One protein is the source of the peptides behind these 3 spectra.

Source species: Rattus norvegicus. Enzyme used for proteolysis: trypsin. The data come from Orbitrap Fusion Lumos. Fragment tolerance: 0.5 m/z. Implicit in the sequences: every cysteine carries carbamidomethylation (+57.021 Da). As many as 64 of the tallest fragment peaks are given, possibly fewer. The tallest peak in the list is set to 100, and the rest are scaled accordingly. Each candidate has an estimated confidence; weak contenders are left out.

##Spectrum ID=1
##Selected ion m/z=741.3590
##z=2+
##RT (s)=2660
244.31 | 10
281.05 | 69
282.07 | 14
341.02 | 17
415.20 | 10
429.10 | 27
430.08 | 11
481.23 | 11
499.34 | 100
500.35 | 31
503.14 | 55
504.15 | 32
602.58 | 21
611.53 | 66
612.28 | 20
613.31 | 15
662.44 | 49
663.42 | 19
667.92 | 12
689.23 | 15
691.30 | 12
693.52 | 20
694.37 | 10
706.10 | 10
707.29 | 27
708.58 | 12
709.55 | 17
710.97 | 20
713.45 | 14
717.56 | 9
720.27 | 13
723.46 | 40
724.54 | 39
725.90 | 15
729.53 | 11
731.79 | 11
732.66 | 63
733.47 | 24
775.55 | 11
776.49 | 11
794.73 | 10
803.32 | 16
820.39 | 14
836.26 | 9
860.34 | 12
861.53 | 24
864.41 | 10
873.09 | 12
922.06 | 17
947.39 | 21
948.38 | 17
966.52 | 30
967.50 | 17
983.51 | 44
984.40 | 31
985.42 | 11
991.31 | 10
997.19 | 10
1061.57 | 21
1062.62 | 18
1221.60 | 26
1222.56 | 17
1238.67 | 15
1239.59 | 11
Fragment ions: 244.31 -> y(2), 499.34 -> y(5), 662.44 -> y(6), 775.55 -> y(7), 947.39 -> y(9), 1061.57 -> y(10), 1221.60 -> y(11), 611.53 -> y(11)++, 667.92 -> y(12)++, 707.29 -> b(6), 820.39 -> b(7), 983.51 -> b(8), 1238.67 -> b(11), 689.23 -> b(6)-H2O, 803.32 -> b(7)-NH3, 732.66 -> parent-H2O++, 500.35 -> y(5) 13C, 663.42 -> y(6) 13C, 984.40 -> b(8) 13C, 1062.62 -> y(10) 13C, 1222.56 -> y(11) 13C, 1239.59 -> b(11) 13C
Best hit: FICNGDIYPGTPK
Est. probability: 0.99
Also possible: nothing close

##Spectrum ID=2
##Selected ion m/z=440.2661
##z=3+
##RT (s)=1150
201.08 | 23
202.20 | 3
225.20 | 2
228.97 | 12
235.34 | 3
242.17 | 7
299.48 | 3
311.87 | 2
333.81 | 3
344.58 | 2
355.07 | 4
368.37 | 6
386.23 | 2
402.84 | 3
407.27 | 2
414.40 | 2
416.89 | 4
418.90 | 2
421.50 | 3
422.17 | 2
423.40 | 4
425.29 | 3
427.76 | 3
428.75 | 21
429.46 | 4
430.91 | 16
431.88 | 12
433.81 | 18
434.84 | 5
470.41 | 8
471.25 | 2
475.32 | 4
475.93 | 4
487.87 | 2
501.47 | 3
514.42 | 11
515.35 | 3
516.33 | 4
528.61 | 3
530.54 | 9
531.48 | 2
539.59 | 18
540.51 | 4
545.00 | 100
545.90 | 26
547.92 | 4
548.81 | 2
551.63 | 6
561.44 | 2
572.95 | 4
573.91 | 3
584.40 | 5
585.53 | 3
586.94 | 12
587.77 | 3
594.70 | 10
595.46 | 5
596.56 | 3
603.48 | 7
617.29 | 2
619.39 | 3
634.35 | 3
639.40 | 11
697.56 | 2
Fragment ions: 470.41 -> y(4), 584.40 -> y(5), 697.56 -> y(6), 539.59 -> y(9)++, 586.94 -> b(10)++, 530.54 -> b(9)++ or y(9)-H2O++, 471.25 -> y(4) 13C
Best hit: LQKHDLNPLIK
Est. probability: 0.99
Also possible: nothing close

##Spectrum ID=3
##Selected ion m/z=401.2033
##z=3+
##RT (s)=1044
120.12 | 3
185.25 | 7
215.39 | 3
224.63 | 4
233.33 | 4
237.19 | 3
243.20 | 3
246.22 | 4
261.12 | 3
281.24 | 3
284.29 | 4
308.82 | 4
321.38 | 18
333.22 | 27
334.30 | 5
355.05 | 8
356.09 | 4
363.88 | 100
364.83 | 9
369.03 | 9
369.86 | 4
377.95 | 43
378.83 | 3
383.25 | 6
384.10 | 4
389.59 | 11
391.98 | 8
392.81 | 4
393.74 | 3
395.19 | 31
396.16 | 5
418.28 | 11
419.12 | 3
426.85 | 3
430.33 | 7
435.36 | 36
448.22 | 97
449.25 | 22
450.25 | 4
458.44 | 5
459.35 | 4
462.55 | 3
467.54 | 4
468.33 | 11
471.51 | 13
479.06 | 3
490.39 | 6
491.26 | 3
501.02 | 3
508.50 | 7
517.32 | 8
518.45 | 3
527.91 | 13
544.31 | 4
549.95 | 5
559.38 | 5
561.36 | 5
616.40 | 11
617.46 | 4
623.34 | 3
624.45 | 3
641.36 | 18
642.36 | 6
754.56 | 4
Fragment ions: 246.22 -> y(2), 333.22 -> y(3), 448.22 -> y(4), 561.36 -> y(5), 281.24 -> y(5)++, 471.51 -> y(8)++, 527.91 -> y(9)++, 261.12 -> b(2), 641.36 -> b(5), 321.38 -> b(5)++, 754.56 -> b(6), 377.95 -> b(6)++, 435.36 -> b(7)++, 243.20 -> b(2)-H2O, 395.19 -> parent-H2O+++, 449.25 -> y(4) 13C, 642.36 -> b(5) 13C
Best hit: FLHQDIDSAR
Est. probability: 0.99
Also possible: nothing close

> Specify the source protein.
Cation-independent mannose-6-phosphate receptor (Igf2r, G3V824).